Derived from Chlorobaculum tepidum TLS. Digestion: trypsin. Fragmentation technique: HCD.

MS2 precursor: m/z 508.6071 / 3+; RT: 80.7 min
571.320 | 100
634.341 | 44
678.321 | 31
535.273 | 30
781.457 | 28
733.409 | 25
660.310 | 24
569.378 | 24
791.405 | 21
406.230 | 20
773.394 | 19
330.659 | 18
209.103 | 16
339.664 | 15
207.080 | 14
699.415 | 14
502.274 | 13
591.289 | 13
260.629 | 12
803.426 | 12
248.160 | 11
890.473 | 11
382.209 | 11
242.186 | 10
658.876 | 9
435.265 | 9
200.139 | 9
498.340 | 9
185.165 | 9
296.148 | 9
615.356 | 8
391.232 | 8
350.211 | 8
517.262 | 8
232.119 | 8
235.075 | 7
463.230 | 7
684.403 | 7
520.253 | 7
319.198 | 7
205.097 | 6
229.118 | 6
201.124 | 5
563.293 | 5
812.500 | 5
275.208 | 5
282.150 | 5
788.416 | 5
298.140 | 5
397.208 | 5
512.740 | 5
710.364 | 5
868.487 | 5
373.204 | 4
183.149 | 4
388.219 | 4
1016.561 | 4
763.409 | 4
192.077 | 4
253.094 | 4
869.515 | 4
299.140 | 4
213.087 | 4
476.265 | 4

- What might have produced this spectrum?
  PIDHGASIVVESATK
ID confidence: very strong

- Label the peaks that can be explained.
  y6 (634.341) | b7 (678.321) | y5 (535.273) | y7 (733.409) | b7-H2O (660.310) | b8 (791.405) | y4 (406.230) | b8-H2O (773.394) | b7-H2O++ (330.659) | b7++ (339.664) | b6 (591.289) | b5++ (260.629) | y2 (248.160) | b9 (890.473) | b6++ (296.148) | y5-H2O (517.262) | b4++ (232.119) | b4 (463.230) | b5 (520.253) | y3 (319.198) | internal ID (229.118) | internal SI (201.124) | a6 (563.293) | a2 (183.149) | y4-H2O (388.219) | a8 (763.409) | internal DH (253.094)

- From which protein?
  O-acetylhomoserine (Thiol)-lyase (cysD, Q8KES8), residues 197 to 211.

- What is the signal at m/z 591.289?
  Ion b6 is the peak at m/z 591.289: the first 6 residues (PIDHGA), charge 1+.

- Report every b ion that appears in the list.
  b4, b5, b6, b7, b8 and b9.

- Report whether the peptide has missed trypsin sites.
  Zero.